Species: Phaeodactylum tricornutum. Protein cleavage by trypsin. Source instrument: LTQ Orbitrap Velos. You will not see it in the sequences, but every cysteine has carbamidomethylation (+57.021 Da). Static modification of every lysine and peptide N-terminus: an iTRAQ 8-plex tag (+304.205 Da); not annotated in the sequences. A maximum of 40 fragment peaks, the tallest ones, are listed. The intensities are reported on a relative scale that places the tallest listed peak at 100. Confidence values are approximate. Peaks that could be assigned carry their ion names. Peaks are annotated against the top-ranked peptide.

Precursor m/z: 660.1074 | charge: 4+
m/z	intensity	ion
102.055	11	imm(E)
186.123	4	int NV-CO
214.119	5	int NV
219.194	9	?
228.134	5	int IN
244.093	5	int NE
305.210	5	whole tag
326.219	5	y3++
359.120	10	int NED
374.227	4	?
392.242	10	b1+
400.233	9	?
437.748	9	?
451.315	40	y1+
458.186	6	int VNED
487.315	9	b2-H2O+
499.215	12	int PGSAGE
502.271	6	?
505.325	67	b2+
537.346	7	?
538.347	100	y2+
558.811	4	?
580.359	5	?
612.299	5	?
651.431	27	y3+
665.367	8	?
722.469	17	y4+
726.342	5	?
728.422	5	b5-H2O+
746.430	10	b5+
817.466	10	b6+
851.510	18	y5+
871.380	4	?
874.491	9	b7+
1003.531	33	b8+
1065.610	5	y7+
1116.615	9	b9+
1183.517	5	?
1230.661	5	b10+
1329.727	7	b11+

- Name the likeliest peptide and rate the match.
  SIPGSAGEINVNEDVEAISK [high]

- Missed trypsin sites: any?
  No, none.

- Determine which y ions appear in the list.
  y1, y2, y3, y4, y5 and y7.

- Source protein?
  Uncharacterized protein (PTTT1_LOCUS44827, A0A8J9XBC8), residues 35 to 54.